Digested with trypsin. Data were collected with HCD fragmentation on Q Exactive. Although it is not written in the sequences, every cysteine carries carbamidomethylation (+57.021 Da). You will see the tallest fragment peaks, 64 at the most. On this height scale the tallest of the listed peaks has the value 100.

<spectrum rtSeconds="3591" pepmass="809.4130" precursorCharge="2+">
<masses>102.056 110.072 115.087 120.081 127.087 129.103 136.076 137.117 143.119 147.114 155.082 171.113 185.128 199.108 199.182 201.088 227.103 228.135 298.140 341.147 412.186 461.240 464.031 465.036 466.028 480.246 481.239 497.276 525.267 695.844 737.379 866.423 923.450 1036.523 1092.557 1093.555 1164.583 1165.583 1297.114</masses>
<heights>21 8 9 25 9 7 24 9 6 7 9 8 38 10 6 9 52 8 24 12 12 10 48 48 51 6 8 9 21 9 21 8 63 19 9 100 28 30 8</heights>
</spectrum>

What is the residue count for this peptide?
15 residues long.

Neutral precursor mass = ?
By the relation M = (m/z − 1.00728) × 2, M is 1616.811 Da.

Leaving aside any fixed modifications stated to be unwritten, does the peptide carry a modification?
Yes: a heavy SILAC label on R15.

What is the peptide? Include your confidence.
LGGPEAGLGEYLFER[+10.0083]
Est. probability: 99%

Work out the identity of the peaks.
102.056 -> imm(E), 120.081 -> imm(F), 127.087 -> int(GP-CO), 136.076 -> imm(Y), 143.119 -> a2, 155.082 -> int(GP), 171.113 -> b2, 185.128 -> y1, 199.108 -> int(PE-CO), 201.088 -> int(EA), 227.103 -> int(PE), 228.135 -> b3, 298.140 -> int(PEA), 341.147 -> int(GGPE), 461.240 -> y3, 525.267 -> b6, 695.844 -> y12++, 737.379 -> y5, 866.423 -> y6, 923.450 -> y7, 1036.523 -> y8, 1093.555 -> y9, 1164.583 -> y10, 1165.583 -> y10 isotope

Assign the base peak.
Assignment for m/z 1093.555: y9, i.e. the last 9 residues (GLGEYLFER), charge 1+.

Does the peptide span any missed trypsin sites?
Missed sites: 0.

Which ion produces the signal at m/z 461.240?
Identity of m/z 461.240: y3 - the last 3 residues (FER), charge 1+.

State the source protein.
Ferritin light chain (FTL, P02792, Homo sapiens), residues 155 to 169.